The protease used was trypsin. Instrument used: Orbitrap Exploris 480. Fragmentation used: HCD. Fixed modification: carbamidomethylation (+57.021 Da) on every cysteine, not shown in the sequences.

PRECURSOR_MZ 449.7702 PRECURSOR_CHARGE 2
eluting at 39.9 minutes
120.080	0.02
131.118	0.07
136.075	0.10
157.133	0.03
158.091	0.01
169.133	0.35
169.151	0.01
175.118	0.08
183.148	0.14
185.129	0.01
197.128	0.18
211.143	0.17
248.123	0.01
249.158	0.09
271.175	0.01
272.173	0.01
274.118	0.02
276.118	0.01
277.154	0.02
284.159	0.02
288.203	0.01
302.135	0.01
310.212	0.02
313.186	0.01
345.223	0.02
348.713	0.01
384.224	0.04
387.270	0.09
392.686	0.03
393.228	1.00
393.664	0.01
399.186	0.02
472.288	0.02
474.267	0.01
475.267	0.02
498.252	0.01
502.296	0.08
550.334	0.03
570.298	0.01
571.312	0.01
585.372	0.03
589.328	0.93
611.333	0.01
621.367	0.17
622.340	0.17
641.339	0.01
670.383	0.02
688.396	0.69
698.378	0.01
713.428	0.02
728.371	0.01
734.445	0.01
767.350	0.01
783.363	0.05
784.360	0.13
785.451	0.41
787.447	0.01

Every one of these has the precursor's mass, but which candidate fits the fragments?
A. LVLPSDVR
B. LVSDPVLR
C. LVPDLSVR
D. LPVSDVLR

D: LPVSDVLR. Looking at matched b and y ions, we get 3 for A, 6 for B, 5 for C and 11 for D.

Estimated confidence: very high
Assignments:
- y7 2+, 393.23
- y5, 589.33
- y6, 688.40
- y7, 785.45
- int. PV-CO, 169.13
- int. PV, 197.13
- b2, 211.14
- a2, 183.15
- y3, 387.27
- y1, 175.12
- y4, 502.30
- y7-H2O 2+, 384.22
- int. PVSD, 399.19
- int. PVS, 284.16
- b3, 310.21
- y6-H2O, 670.38
- y2, 288.20
- y2-NH3, 271.18
- y1-NH3, 158.09
- y5-H2O, 571.31
- int. PVSDV, 498.25
- b6, 611.33
- int. VSD, 302.14